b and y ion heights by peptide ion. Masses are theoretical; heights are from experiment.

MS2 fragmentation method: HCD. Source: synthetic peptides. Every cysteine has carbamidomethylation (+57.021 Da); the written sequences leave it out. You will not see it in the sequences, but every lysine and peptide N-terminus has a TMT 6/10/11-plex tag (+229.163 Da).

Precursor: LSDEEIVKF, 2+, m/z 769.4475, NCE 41
343.254 31 = b1
430.286 13 = b2
523.344 40 = y2
545.313 68 = b3
622.413 26 = y3
674.356 33 = b4
686.908 5 = b8²⁺
735.497 13 = y4
803.398 100 = b5
864.539 6 = y5
916.482 46 = b6
993.582 9 = y6
1015.551 19 = b7
1108.609 3 = y7
1195.641 9 = y8

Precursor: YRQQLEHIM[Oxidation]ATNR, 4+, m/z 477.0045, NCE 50
175.119 100 = y1
275.171 17 = b2²⁺
289.162 22 = y2
339.200 20 = b3²⁺
390.210 16 = y3
393.234 20 = b1
395.551 4 = b7³⁺
403.230 51 = b4²⁺
459.772 21 = b5²⁺
461.247 37 = y4
524.293 43 = b6²⁺
549.335 18 = b2
592.822 6 = b7²⁺
608.282 4 = y5
649.364 2 = b8²⁺
677.393 20 = b3
805.452 17 = b4
918.536 7 = b5
1047.578 17 = b6

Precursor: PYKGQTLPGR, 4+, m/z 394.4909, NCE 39
165.100 8 = y3²⁺
175.119 55 = y1
232.140 11 = y2
272.166 2 = y5²⁺
329.193 100 = y3
424.276 27 = b3²⁺
442.277 12 = y4
452.786 25 = b4²⁺
490.286 6 = b2
516.816 21 = b5²⁺
543.325 30 = y5
567.340 9 = b6²⁺
728.405 4 = y7

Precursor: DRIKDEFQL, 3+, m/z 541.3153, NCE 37
132.102 41 = y1
251.153 35 = b2²⁺
260.160 18 = y2
345.197 41 = b1
486.324 6 = b4²⁺
501.298 6 = b2
543.837 100 = b5²⁺
608.359 41 = b6²⁺
639.374 24 = y8²⁺
681.893 35 = b7²⁺
745.922 24 = b8²⁺

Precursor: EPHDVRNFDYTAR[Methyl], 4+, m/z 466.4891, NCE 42
189.135 44 = y1
260.172 20 = y2
297.166 11 = b3²⁺
321.845 3 = b6³⁺
354.679 26 = b4²⁺
359.213 100 = b1
359.859 2 = b7³⁺
361.219 33 = y3
404.214 2 = b5²⁺
447.225 4 = b9³⁺
456.266 39 = b2
469.897 3 = y11³⁺
482.264 2 = b6²⁺
524.283 32 = y4
528.765 2 = y8²⁺
539.286 4 = b7²⁺
578.299 37 = y9²⁺
593.324 3 = b3
612.820 3 = b8²⁺
635.812 13 = y10²⁺
639.310 10 = y5
670.333 9 = b9²⁺
704.342 4 = y11²⁺
708.351 9 = b4
786.378 4 = y6
900.421 6 = y7

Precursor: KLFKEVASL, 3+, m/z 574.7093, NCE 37
132.102 35 = y1
219.134 78 = y2
290.171 4 = y3
294.218 83 = b1²⁺
350.760 57 = b2²⁺
424.294 39 = b3²⁺
587.428 22 = b1
602.923 35 = b4²⁺
667.444 100 = b5²⁺
700.512 9 = b2
716.978 65 = b6²⁺
752.497 70 = b7²⁺
796.013 22 = b8²⁺
847.581 9 = b3
875.540 26 = y6
1022.608 22 = y7
1135.692 26 = y8

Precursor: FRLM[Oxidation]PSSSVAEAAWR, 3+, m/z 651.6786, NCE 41
175.119 100 = y1
267.173 48 = b2²⁺
323.716 5 = b3²⁺
361.198 13 = y2
377.239 15 = b1
432.235 13 = y3
503.272 62 = y4
532.792 3 = b7²⁺
533.340 7 = b2
576.308 15 = b8²⁺
625.842 11 = b9²⁺
632.315 23 = y5
646.424 3 = b3
661.360 12 = b10²⁺
703.352 55 = y6
725.882 8 = b11²⁺
761.400 3 = b12²⁺
802.421 16 = y7
889.453 17 = y8
976.485 17 = y9
1063.517 10 = y10
1160.569 15 = y11

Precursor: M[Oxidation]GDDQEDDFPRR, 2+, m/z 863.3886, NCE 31
175.119 76 = y1
377.206 5 = b1
428.273 10 = y3
549.254 25 = b3
575.341 100 = y4
589.265 6 = y9²⁺
664.281 31 = b4
690.368 52 = y5
776.333 12 = b11²⁺
805.395 7 = y6
921.382 6 = b6
1036.409 27 = b7
1062.496 34 = y8
1151.436 55 = b8
1177.523 29 = y9
1298.504 4 = b9
1349.572 3 = y11
1551.658 15 = b11

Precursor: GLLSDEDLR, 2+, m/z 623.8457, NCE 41
175.119 63 = y1
287.192 26 = b1
288.203 100 = y2
400.276 37 = b2
403.230 10 = y3
513.360 25 = b3
532.273 30 = y4
600.392 9 = b4
647.299 3 = y5
715.419 37 = b5
734.332 6 = y6
844.461 10 = b6
847.416 5 = y7
959.488 39 = b7
960.500 13 = y8

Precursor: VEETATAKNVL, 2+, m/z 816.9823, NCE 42
231.170 23 = y2
329.239 100 = b1
458.281 92 = b2
473.300 2 = y7²⁺
587.324 72 = b3
644.879 34 = b8²⁺
688.371 66 = b4
701.901 44 = b9²⁺
702.471 20 = y4
751.435 7 = b10²⁺
759.409 54 = b5
773.508 19 = y5
860.456 47 = b6
874.556 16 = y6
931.493 24 = b7
945.593 10 = y7
1046.641 9 = y8
1175.683 9 = y9
1304.726 9 = y10

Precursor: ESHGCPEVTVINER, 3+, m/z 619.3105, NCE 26
175.119 4 = y1
292.156 6 = b3²⁺
304.162 1 = y2
320.666 11 = b4²⁺
359.213 2 = b1
400.682 100 = b5²⁺
418.204 6 = y3
446.245 2 = b2
449.208 3 = b6²⁺
513.729 67 = b7²⁺
528.788 69 = y9²⁺
531.289 20 = y4
563.263 37 = b8²⁺
583.304 14 = b3
608.803 8 = y10²⁺
613.787 11 = b9²⁺
630.357 17 = y5
640.325 12 = b4
663.321 6 = b10²⁺
719.864 2 = b11²⁺
731.405 57 = y6
749.359 1 = y13²⁺
800.356 48 = b5
830.473 33 = y7
841.406 2 = b13²⁺
959.516 10 = y8
1026.451 1 = b7
1056.568 60 = y9
1216.599 1 = y10
1273.620 2 = y11

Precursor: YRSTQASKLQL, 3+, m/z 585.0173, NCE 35
690.904 100 = b8²⁺
817.534 100 = y5

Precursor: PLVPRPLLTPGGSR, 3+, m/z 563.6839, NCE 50
175.119 46 = y1
262.151 5 = y2
319.172 4 = y3
327.223 5 = b1
376.194 10 = y4
396.768 5 = b5²⁺
440.307 100 = b2
445.295 2 = b6²⁺
473.247 40 = y5
501.837 5 = b7²⁺
539.375 68 = b3
558.379 3 = b8²⁺
574.294 11 = y6
575.838 3 = y11²⁺
625.372 1 = y12²⁺
636.428 3 = b4
687.378 12 = y7
800.462 7 = y8
897.515 26 = y9